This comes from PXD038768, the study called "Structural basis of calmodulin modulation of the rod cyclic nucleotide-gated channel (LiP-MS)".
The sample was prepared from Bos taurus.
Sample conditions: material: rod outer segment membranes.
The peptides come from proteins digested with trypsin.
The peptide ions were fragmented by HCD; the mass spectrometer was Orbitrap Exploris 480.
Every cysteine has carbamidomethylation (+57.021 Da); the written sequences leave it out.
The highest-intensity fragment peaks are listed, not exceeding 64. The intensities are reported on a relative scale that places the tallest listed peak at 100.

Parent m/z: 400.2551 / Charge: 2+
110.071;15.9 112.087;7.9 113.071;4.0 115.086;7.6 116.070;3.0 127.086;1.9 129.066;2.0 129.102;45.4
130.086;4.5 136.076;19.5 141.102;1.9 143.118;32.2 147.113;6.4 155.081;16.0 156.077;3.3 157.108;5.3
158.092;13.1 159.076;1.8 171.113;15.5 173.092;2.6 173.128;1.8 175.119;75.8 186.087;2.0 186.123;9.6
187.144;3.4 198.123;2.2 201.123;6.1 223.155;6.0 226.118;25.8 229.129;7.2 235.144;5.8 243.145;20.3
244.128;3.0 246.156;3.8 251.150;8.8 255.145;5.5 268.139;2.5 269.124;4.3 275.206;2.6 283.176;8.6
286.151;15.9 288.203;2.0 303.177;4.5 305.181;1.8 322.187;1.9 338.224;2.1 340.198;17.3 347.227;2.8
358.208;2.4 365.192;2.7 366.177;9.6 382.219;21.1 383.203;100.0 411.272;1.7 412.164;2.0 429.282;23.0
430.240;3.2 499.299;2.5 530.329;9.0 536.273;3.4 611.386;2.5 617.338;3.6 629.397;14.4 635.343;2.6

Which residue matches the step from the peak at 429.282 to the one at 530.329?
Here the gap is 101.047, a match for threonine (T) with its residue mass of 101.048.

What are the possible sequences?
#1 AVVTPGKK (near certain)

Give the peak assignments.
- 129.102: y1-H2O
- 130.086: y1-NH3
- 143.118: a2
- 147.113: y1
- 171.113: b2
- 275.206: y2
- 411.272: y4-H2O
- 429.282: y4
- 530.329: y5
- 611.386: y6-H2O
- 629.397: y6

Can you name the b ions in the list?
b2.

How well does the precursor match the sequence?
Taking 400.2554 as the calculated m/z, the error equals -0.9 ppm.